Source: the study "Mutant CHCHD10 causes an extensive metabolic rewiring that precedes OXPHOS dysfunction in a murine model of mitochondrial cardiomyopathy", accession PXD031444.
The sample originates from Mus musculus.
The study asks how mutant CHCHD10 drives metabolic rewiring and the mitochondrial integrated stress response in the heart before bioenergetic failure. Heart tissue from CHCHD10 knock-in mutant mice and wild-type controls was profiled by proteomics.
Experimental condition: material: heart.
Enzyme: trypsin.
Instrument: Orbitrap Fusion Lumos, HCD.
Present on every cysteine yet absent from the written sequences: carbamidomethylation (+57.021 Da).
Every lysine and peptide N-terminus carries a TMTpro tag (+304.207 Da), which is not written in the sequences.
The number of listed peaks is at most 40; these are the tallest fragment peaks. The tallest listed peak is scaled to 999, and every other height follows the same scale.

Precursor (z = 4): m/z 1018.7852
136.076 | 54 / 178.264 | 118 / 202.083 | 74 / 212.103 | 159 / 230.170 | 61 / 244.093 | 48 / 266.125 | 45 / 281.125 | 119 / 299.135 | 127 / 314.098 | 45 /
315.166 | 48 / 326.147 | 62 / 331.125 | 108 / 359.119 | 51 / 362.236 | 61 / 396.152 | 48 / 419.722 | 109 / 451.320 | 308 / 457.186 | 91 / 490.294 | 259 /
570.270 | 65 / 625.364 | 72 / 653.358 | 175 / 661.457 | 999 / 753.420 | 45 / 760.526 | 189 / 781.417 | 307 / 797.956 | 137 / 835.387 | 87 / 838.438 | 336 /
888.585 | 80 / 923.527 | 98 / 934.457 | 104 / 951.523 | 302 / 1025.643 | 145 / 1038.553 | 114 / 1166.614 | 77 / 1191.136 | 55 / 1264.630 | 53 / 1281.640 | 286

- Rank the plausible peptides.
  GQYQGLSQDPNSLSNLDQDLPNNMIHQVPIK [0.99]

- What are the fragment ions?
  661.457 -> y3; 838.438 -> b5; 451.320 -> y1; 781.417 -> b4; 951.523 -> b6; 1281.640 -> b9; 490.294 -> b2; 760.526 -> y4; 653.358 -> b3; 212.103 -> internal PN; 1025.643 -> y6; 797.956 -> y11++; 299.135 -> internal PNS; 281.125 -> internal PNS-H2O; 1038.553 -> b7; 331.125 -> internal SQD; 923.527 -> a6; 457.186 -> internal PNNM; 888.585 -> y5; 1166.614 -> b8; 202.083 -> internal NS; 625.364 -> a3; 570.270 -> internal PNNMI; 326.147 -> internal PNN; 362.236 -> b1; 136.076 -> imm Y; 359.119 -> internal DQD; 315.166 -> internal NSL; 244.093 -> internal QD; 266.125 -> internal HQ; 753.420 -> a4

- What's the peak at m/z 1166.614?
  The ion at m/z 1166.614 is b8, corresponding to the first 8 residues (GQYQGLSQ), charge 1+.

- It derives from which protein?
  UDP-glucose:glycoprotein glucosyltransferase 1 (Uggt1, Q6P5E4), residues 1436 to 1466.

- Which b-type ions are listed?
  b1, b2, b3, b4, b5, b6, b7, b8 and b9.